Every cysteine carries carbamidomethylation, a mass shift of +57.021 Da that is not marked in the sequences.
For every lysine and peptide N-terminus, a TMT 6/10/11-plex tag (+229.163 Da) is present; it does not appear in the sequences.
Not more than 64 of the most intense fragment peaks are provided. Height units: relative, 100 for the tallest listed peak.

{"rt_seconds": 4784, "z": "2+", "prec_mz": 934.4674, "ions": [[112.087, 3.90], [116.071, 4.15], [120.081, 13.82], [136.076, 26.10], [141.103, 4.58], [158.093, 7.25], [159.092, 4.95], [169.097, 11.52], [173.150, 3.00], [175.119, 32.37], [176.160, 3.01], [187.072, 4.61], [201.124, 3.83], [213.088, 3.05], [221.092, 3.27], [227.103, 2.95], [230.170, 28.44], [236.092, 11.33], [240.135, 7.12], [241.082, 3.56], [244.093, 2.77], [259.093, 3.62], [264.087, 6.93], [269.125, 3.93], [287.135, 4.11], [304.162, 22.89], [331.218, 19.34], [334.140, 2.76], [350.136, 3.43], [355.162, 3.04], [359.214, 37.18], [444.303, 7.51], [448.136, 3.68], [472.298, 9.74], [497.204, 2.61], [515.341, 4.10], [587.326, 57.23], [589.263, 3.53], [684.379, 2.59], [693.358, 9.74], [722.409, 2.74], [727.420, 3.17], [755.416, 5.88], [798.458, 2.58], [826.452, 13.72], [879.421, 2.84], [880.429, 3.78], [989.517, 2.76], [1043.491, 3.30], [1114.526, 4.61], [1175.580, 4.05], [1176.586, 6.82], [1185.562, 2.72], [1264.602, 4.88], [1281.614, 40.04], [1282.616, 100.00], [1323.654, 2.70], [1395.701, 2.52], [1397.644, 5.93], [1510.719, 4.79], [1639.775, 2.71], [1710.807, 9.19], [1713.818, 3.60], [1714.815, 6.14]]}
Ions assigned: 112.087 = imm. R-NH3 | 120.081 = imm. F | 136.076 = imm. Y | 141.103 = internal-PA-CO | 158.093 = y1-NH3 | 169.097 = internal-PA | 175.119 = y1 | 187.072 = internal-GE | 213.088 = internal-DP | 221.092 = internal-YG | 230.170 = cleaved tag | 240.135 = internal-PAA | 241.082 = internal-EE-H2O | 259.093 = internal-EE | 287.135 = y2-NH3 | 304.162 = y2 | 331.218 = a1 | 334.140 = internal-GEF | 350.136 = internal-YGE | 355.162 = internal-DPAA | 359.214 = b1 | 444.303 = a2 | 472.298 = b2 | 497.204 = internal-YGEF | 587.326 = b3 | 589.263 = internal-PAAYGE | 684.379 = b4 | 693.358 = y5 | 727.420 = a5 | 755.416 = b5 | 798.458 = a6 | 826.452 = b6 | 879.421 = y7 | 989.517 = b7 | 1175.580 = b9 | 1281.614 = y11
Proposed peptides: {"EIDPAAYGEFLEER": "high, 99%"}
PTMs: only the fixed ones
Formula: C81[13C]4H127N18[15N]O28
Calculated mass: 1866.9202 Da
Error: -0.0 ppm
Cleavages seen: 10 of 13

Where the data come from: The biological material was derived from Drosophila melanogaster. Experimental condition: extract: iPOND streptavidin pull-down of EdU-labelled nascent chromatin; multiplexed conditions: EdU pulse and thymidine chase replicates. Protein digestion was performed with trypsin. The method of fragmentation was HCD.